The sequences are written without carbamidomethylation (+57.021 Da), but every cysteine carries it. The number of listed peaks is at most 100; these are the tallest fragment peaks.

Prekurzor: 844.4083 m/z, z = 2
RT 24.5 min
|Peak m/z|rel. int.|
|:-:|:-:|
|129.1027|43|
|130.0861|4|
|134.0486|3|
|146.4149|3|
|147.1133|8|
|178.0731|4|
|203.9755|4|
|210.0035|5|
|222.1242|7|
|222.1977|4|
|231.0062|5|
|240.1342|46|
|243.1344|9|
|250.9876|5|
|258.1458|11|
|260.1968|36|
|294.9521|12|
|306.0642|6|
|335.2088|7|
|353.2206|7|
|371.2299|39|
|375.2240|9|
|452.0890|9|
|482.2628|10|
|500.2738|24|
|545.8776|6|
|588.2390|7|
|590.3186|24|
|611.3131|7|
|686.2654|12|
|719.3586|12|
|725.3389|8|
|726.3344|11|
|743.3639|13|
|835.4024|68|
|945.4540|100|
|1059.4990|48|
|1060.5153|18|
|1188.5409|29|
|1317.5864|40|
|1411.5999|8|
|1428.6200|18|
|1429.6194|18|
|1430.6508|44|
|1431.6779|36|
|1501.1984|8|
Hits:
1) EKLEQ[Deamidated]NPEESQDIK (0.98)
Mods: deamidation on Q5
Taxon: Homo sapiens
Order taken from the database: E1-K2, P7-E8, S10-Q11
Explained peaks: 129.1027 (y1-H2O); 130.0861 (y1-NH3); 147.1133 (y1); 240.1342 (b2-H2O); 243.1344 (int(LE)); 258.1458 (b2); 260.1968 (y2); 353.2206 (b3-H2O); 371.2299 (b3); 375.2240 (y3); 482.2628 (b4-H2O); 500.2738 (b4); 590.3186 (y5); 686.2654 (int(PEESQD)); 719.3586 (y6); 726.3344 (b6-NH3); 743.3639 (b6); 835.4024 (precursor-H2O^2+); 945.4540 (y8); 1059.4990 (y9); 1188.5409 (y10); 1317.5864 (y11); 1411.5999 (b12-NH3); 1428.6200 (b12); 1429.6194 (b12 iso1)

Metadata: The sample under study is from Homo sapiens. enzyme=trypsin. Fragmentation mode: HCD.